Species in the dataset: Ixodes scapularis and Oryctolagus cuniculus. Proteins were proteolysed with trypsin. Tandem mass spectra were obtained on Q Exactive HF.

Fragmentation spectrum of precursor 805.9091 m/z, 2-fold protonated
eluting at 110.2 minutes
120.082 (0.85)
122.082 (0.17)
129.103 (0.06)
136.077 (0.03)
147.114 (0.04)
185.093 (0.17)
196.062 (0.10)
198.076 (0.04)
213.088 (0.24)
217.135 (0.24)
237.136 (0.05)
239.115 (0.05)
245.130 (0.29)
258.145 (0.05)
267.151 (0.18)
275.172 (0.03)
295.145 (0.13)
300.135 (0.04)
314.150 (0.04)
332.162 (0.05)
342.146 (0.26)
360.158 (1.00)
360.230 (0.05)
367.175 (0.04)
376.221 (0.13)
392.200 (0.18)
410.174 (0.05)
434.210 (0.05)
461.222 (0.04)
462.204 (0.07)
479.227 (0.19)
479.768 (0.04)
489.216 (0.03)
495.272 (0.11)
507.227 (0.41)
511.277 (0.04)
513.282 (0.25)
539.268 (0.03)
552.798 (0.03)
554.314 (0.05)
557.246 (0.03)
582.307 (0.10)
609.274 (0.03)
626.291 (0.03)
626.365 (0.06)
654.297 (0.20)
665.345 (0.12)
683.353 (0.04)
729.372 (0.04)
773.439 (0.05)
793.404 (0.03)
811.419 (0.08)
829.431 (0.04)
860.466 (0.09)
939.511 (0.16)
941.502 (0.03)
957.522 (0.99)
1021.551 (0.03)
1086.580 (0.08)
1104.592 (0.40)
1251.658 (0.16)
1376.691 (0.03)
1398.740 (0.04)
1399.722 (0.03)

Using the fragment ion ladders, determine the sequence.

Precursor record: m/z 805.9091 | charge 2+ | neutral mass 1609.804 Da.

The y series goes from the C-terminus, and its starting value is water plus a proton (19.018):
y1 147.114: +128.096 = K
y2 275.172: +128.058 = Q
y3 376.221: +101.049 = T
y4 513.282: +137.061 = H
y5 626.365: +113.083 = L/I
y6 773.439: +147.074 = F
y7 860.466: +87.027 = S
y8 957.522: +97.056 = P
y9 1104.592: +147.070 = F
y10 1251.658: +147.066 = F
y11 1398.740: +147.082 = F
From the last y ion to the whole peptide (MH+): 212.07 = a gap that may be D + P (this step gives no order)

Take a proton (1.007) as the start and read the b series from the N-terminus:
b2 213.088: +212.081 = a gap that may be D + P (this step gives no order)
b3 360.158: +147.070 = F
b4 507.227: +147.069 = F
b5 654.297: +147.070 = F

Together the steps give {212.081}FFFPSFLHTQK, with each open stretch written as its mass. Read L as L or I.

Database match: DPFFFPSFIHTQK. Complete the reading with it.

212.081 Da is DP, whose residues add up to 212.080.
Whole peptide: calculated 1609.793 Da, measured 1609.804.

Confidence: secure, 99%
Annotation:
- 147.11: y1
- 275.17: y2
- 376.22: y3
- 513.28: y4
- 626.37: y5
- 773.44: y6
- 860.47: y7
- 957.52: y8
- 1104.59: y9
- 552.80: y9^2
- 1251.66: y10
- 1398.74: y11
- 213.09: b2
- 360.16: b3
- 507.23: b4
- 654.30: b5
- 129.10: y1-H2O
- 258.15: y2-NH3
- 495.27: y4-H2O
- 939.51: y8-H2O
- 1086.58: y9-H2O
- 342.15: b3-H2O
- 489.22: b4-H2O
- 185.09: a2
- 332.16: a3
- 217.14: int. PF-CO
- 239.12: int. HT
- 245.13: int. PF
- 267.15: int. FF-CO
- 295.15: int. FF
- 367.18: int. HTQ
- 392.20: int. PFF
- 539.27: int. PFFF
- 582.31: int. PSFIH
- 683.35: int. PSFIHT
- 120.08: imm(F)